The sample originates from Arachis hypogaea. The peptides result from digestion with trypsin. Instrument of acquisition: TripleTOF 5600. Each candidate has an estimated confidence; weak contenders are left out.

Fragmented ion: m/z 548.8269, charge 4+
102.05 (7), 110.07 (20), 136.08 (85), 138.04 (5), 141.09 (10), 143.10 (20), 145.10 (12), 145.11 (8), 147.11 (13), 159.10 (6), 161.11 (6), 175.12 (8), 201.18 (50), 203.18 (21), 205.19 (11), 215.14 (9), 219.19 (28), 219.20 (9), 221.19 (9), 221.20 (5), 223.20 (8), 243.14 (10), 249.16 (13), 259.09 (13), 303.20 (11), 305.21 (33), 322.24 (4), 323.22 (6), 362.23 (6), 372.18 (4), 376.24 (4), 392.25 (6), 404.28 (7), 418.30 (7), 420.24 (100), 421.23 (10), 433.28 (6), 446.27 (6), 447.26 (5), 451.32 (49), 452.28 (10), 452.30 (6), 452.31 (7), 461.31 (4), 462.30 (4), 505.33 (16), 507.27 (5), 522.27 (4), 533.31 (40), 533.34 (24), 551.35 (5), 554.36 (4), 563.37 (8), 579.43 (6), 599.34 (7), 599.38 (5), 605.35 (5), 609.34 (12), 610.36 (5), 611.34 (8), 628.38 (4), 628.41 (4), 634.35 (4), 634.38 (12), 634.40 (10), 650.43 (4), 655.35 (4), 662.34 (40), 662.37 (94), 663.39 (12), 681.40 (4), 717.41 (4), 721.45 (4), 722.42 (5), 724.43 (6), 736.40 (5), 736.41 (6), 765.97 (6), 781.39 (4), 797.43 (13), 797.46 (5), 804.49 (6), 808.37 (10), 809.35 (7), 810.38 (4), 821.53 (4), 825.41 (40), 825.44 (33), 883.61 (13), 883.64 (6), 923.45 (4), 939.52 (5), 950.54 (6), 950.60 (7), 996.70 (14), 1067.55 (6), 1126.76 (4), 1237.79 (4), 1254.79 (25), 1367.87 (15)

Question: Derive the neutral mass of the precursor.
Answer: 2191.278 Da, which is the difference m/z − 1.00728 multiplied by 4.

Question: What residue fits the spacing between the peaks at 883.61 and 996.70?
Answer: The gap equals 113.09 and corresponds to leucine or isoleucine (L/I), which has a residue mass of 113.08.

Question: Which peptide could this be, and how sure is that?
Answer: (itraq8)-DLEYIEELK(itraq8)K(itraq8) (confidence 99%)

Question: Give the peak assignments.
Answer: 420.24 -> b1, 662.37 -> b3, 136.08 -> Imm-Y, 451.32 -> y1, 533.31 -> b2, 305.21 -> intact tag, 825.44 -> b4, 1254.79 -> y5, 505.33 -> a2, 1367.87 -> y6, 996.70 -> y3, 883.61 -> y2, 634.38 -> a3, 243.14 -> int LE, 215.14 -> int LE-28, 563.37 -> y4^2, 102.05 -> Imm-E, 392.25 -> a1, 765.97 -> y7^2, 1067.55 -> b6

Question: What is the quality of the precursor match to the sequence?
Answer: Using the theoretical m/z of 548.8290, one obtains an error of -3.8 ppm.

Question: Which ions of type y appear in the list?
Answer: y1, y2, y3, y4, y5, y6 and y7.